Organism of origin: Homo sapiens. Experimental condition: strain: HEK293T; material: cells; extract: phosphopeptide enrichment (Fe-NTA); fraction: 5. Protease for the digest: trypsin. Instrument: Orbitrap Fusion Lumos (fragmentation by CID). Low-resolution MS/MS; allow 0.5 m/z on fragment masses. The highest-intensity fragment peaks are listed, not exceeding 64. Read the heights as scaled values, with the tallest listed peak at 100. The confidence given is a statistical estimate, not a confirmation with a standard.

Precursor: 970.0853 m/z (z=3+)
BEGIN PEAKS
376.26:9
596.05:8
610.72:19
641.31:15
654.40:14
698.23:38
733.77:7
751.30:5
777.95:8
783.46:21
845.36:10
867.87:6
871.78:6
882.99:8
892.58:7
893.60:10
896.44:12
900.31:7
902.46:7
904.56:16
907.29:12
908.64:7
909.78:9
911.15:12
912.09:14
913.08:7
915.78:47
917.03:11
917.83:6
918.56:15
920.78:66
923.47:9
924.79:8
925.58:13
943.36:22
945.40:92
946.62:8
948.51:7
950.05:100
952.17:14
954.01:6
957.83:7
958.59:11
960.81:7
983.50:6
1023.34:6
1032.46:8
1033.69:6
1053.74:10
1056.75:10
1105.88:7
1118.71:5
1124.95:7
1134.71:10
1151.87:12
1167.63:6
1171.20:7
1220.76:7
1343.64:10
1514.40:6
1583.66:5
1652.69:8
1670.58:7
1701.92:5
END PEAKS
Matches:
- (tmt)-FNSESES(ph)GS(ph)EASSPDYFGPPAK(tmt) (prob. 0.20)
- (tmt)-FNS(ph)ESESGS(ph)EASSPDYFGPPAK(tmt) (prob. 0.15)
- (tmt)-FNSES(ph)ESGS(ph)EASSPDYFGPPAK(tmt) (prob. 0.10)
- (tmt)-FNS(ph)ESES(ph)GSEASSPDYFGPPAK(tmt) (prob. 0.05)
Too few site-determining ions to place the modification firmly.
Precursor neutral mass: 2907.234 Da
Fragment annotation (top candidate):
376.26  y1
610.72  y9²⁺
641.31  y4
654.40  y10²⁺
698.23  y5
733.77  y12²⁺
845.36  y6
893.60  b14²⁺
909.78  y15²⁺
923.47  b6
983.50  b16-H3PO4²⁺
1023.34  b16-H2O²⁺
1032.46  b16²⁺
1056.75  b17-H3PO4²⁺
1105.88  b17²⁺
1134.71  b18²⁺
1220.76  y9
1514.40  b11
1670.58  b13-H2O